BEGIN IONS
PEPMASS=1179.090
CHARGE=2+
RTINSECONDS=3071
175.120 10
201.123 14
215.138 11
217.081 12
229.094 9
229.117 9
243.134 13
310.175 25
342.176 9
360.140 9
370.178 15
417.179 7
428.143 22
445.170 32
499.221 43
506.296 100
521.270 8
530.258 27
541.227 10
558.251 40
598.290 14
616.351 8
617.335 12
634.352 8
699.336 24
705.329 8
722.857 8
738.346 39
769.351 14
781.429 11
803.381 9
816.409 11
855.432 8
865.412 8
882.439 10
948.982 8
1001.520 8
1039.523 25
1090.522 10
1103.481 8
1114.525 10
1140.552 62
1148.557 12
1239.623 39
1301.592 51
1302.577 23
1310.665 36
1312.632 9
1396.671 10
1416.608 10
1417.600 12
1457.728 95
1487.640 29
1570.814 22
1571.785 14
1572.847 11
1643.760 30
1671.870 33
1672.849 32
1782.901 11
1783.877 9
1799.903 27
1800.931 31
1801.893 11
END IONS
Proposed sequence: SENNIQTIFAVTEEFQPVYK (confident, 99%)
Modifications: none
Chemical formula: C107H161N25O35
Monoisotopic mass: 2356.1587 Da
Matched intensity: 56%
Bonds covered: 14 of 19
From protein: Integrin beta-1 (ITGB1, P05556)
Protein's organism: Homo sapiens
Measured neutral mass: 2356.165 Da
Order not shown by the fragments: S1-E2, P17-V18, Y19-K20
Annotated peaks: 201.123 = int. VT | 215.138 = int. TI | 217.081 = b2 | 229.094 = int. NN | 310.175 = y2 | 342.176 = int. NNI | 360.140 = int. TEE | 428.143 = b4-17 | 445.170 = b4 | 506.296 = y4 | 530.258 = a5 | 541.227 = b5-17 | 558.251 = b5 | 617.335 = y5-17 | 634.352 = y5 | 769.351 = b7-18 | 781.429 = y6 | 882.439 = b8-18 | 1039.523 = y8 | 1140.552 = y9 | 1239.623 = y10 | 1310.665 = y11 | 1457.728 = y12 | 1570.814 = y13 | 1671.870 = y14 | 1782.901 = y15-17 | 1799.903 = y15

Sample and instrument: Taxonomy: Homo sapiens. Recorded for this sample: run type: fraction series; strain: Hep3B; material: cells; health: hepatocellular carcinoma; method: Q Exactive, data-dependent LC-MS/MS; fraction: fraction 9. The fragments were produced by HCD.